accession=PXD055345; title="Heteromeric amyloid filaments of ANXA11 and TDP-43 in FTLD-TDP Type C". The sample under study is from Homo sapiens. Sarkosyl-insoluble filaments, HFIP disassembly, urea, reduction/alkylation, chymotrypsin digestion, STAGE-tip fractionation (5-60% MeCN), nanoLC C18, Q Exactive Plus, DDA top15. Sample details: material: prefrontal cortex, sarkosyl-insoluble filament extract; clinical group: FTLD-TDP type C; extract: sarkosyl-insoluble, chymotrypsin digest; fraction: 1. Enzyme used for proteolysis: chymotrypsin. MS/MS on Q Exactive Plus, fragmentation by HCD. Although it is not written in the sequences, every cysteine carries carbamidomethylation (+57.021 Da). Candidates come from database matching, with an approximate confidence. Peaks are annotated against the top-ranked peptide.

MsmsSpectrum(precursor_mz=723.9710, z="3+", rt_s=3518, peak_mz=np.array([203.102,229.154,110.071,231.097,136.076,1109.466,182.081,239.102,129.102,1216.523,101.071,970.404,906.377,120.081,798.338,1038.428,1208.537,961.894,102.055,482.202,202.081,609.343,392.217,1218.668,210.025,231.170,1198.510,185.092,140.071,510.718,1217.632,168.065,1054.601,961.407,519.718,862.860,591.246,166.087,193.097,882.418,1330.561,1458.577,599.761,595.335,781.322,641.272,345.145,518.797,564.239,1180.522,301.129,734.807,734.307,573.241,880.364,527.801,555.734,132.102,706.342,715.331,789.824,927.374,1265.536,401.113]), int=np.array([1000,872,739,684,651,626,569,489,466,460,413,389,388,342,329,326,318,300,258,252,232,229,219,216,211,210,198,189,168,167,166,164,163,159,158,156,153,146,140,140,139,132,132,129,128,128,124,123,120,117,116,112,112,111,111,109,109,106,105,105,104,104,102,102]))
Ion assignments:
mz,ion
182.08,y1 +Y
345.15,y2 +Y
482.20,y3 +H
798.34,y6 +STQ
927.37,y7 +E
781.32,y12^2
862.86,y13^2 +Y
906.38,y14^2 +S
970.40,y15^2 +Q
231.10,b2 +TE
880.36,b7
961.41,y15-H2O^2
961.89,y15-NH3^2
591.25,b5-H2O
203.10,a2
301.13,int(HY)
101.07,Imm-Q
102.06,Imm-E
110.07,Imm-H
120.08,Imm-F
136.08,Imm-Y
Best match: TEQSYDRSFEESTQHYY 0.99
Modifications: none
Elemental formula: C94H128N24O36
Backbone bonds with an ion: 10 of 16
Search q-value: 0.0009
Species: Homo sapiens
Precursor neutral mass: 2168.891 Da
Residues whose order the peaks leave open: T1-E2, D6-R7, S8-E10, S12-Q14